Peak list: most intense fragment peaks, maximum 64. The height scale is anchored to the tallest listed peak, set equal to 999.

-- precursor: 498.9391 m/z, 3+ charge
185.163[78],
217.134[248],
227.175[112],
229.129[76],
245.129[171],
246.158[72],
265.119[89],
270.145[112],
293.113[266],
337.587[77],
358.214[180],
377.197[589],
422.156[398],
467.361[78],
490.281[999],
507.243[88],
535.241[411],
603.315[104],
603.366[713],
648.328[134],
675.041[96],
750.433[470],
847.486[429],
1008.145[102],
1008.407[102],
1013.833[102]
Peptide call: YEELIPFLLMAR (99%)
Modified residues: none; Error: +0.2 ppm; Matched intensity: 86%; Bonds covered: 9 of 11; Protein: Clathrin heavy chain (CHC1, P22137); Residues: 1156-1167; Organism: Saccharomyces cerevisiae; Neutral mass: 1493.795 Da; Order taken from the database: Y1-E2, A11-R12
Annotated peaks: y2 at 246.158 | y3 at 377.197 | y4 at 490.281 | y5 at 603.366 | y6 at 750.433 | y7 at 847.486 | b2 at 293.113 | b3 at 422.156 | b4 at 535.241 | b5 at 648.328 | y2-NH3 at 229.129 | a2 at 265.119 | a4 at 507.243 | int. PF-CO at 217.134 | int. LI at 227.175 | int. PF at 245.129 | int. IPF at 358.214

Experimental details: The sample material stems from Saccharomyces cerevisiae. For digestion, trypsin was used. MS used: Orbitrap Fusion Lumos. Note that fragments of known charge are reported as if singly charged.